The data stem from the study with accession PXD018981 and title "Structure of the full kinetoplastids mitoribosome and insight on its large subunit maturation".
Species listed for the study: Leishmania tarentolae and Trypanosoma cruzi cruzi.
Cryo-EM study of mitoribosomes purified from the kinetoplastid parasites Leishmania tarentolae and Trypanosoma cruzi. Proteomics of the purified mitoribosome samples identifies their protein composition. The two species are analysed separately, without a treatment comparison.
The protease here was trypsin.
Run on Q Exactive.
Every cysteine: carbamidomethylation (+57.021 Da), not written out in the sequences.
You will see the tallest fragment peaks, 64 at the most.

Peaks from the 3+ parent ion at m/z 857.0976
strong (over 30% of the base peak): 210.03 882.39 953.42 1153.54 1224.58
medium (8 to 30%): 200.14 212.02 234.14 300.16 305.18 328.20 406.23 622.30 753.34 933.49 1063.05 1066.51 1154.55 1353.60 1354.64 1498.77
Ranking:
1) KAQKEGQYLGLEASLAEMSETASK: 0.99
Modified residues: none | Mass error: -1.2 ppm | Bond coverage: 13 of 23 | Protein match: Treble clef zinc finger domain-containing protein (LtaPh_1803400, A0A640KEX0) | Position in protein: 226-249 | Precursor neutral mass: 2568.271 Da
Marked peaks:
b2: 200.14
y2: 234.14
int(GLE): 300.16
y3: 305.18
b3: 328.20
y4: 406.23
y6: 622.30
y7: 753.34
y8: 882.39
b8: 933.49
y9: 953.42
y10: 1066.51
y11: 1153.54
y12: 1224.58